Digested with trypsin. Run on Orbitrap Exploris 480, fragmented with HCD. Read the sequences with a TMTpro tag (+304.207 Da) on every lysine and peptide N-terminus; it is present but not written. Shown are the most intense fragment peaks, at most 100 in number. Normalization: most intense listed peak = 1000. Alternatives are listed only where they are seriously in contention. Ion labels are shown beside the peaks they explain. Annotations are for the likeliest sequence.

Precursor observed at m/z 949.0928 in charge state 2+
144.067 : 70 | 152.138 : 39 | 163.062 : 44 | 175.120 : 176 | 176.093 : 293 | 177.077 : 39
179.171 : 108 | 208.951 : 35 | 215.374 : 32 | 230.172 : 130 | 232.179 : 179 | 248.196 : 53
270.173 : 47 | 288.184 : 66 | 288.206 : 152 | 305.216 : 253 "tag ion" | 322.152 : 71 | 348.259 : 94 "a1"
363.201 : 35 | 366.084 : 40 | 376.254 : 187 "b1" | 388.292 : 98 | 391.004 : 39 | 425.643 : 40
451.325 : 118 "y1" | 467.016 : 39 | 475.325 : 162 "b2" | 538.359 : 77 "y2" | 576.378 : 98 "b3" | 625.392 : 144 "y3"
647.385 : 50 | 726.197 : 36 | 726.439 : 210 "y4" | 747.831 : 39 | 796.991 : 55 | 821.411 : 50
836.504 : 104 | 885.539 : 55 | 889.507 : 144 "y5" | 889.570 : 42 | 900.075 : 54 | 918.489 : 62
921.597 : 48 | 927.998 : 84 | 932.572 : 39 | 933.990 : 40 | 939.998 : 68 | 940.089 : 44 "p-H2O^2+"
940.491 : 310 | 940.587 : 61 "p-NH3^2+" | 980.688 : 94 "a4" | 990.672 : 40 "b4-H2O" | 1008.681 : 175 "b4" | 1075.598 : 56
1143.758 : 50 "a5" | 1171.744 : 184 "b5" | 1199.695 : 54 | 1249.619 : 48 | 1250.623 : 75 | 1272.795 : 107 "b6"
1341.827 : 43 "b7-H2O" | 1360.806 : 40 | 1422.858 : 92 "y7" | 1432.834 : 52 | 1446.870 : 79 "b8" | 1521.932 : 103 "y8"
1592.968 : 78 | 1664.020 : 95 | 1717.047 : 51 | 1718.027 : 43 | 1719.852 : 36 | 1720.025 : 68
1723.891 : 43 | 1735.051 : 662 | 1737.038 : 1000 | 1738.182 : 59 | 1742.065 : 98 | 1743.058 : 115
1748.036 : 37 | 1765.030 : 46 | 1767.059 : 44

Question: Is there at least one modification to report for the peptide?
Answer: No modifications to list.

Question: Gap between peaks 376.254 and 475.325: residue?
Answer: The separation is 99.071, consistent with valine (V) at residue mass 99.068.

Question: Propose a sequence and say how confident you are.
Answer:
  AVTKYTSSK, confident, 99%

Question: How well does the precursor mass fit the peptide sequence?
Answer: That is an error of +11.0 ppm, since the calculated m/z is 949.0824.